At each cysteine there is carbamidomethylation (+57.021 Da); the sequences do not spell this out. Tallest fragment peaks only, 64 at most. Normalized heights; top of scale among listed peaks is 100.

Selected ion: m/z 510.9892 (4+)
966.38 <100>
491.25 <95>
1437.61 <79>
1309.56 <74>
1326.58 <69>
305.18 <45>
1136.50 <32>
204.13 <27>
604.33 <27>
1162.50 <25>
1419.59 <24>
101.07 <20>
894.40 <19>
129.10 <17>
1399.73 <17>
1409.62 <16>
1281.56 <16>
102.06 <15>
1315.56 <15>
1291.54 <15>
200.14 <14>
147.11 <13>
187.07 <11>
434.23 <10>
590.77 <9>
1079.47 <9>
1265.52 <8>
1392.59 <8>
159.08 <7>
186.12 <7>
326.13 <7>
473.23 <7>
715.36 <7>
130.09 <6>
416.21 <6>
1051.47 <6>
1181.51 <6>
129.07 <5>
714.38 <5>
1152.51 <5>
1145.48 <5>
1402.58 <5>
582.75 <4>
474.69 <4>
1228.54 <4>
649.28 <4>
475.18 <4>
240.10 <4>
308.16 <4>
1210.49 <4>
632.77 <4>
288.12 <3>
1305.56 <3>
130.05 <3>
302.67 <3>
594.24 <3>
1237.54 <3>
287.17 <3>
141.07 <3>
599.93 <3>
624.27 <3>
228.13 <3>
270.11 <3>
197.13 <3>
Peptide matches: unidentified

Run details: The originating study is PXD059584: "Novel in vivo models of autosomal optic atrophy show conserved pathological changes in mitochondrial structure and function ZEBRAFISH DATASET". This sample is of Danio rerio origin. Conditions of this sample: material: larval heads. Digestion enzyme: trypsin. The mass spectrometer was Q Exactive. Where isotope peaks gave a fragment's charge, it was converted to its singly charged m/z.